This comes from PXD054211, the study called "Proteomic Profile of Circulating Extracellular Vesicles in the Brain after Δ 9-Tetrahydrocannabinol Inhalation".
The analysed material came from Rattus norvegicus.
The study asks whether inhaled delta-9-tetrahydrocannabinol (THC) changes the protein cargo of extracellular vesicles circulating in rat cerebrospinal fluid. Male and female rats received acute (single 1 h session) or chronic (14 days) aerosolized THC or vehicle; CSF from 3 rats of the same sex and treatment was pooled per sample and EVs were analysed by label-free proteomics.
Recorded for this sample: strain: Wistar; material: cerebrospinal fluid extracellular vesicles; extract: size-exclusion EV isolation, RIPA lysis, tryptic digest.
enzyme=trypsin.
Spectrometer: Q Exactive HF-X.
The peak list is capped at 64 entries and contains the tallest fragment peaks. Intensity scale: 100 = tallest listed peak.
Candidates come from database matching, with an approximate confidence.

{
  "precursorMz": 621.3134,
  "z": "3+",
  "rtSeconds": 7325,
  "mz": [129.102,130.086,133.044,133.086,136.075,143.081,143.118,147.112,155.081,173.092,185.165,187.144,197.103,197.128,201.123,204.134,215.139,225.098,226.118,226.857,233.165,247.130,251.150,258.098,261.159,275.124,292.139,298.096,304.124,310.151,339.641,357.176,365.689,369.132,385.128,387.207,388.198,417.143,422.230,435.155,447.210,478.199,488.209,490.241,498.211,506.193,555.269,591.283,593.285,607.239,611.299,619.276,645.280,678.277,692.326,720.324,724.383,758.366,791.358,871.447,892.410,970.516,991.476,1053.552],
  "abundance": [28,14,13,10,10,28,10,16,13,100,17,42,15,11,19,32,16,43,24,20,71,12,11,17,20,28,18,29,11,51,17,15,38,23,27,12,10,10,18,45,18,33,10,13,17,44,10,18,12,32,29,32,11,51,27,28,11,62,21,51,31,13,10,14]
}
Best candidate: FLSHC[+57.0215]LLVTLAC[+57.0215]HHPG
Estimated confidence: near certain, 99%
Chemical formula: C83H128N24O21S2
Calculated monoisotopic mass: 1860.9127 Da
Mass error: +3.0 ppm
Cleavages seen: 11 of 15
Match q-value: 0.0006
Termini: one end was not made by the enzyme
Order not fixed by the main ion series: F1-L2, S3-C5, P15-G16
Assignments: 173.092 [y2], 310.151 [y3], 447.210 [y4], 607.239 [y5], 304.124 [y5^2+], 678.277 [y6], 339.641 [y6^2+], 791.358 [y7], 892.410 [y8], 991.476 [y9], 261.159 [b2], 645.280 [b5], 758.366 [b6], 871.447 [b7], 970.516 [b8], 155.081 [y2-H2O], 292.139 [y3-H2O], 1053.552 [b9-H2O], 233.165 [a2], 369.132 [internal AC[+57.0215]H], 385.128 [internal SHC[+57.0215]], 387.207 [internal C[+57.0215]LL], 435.155 [internal C[+57.0215]HH], 498.211 [internal LSHC[+57.0215]], 506.193 [internal AC[+57.0215]HH], 133.044 [imm(C(cam))]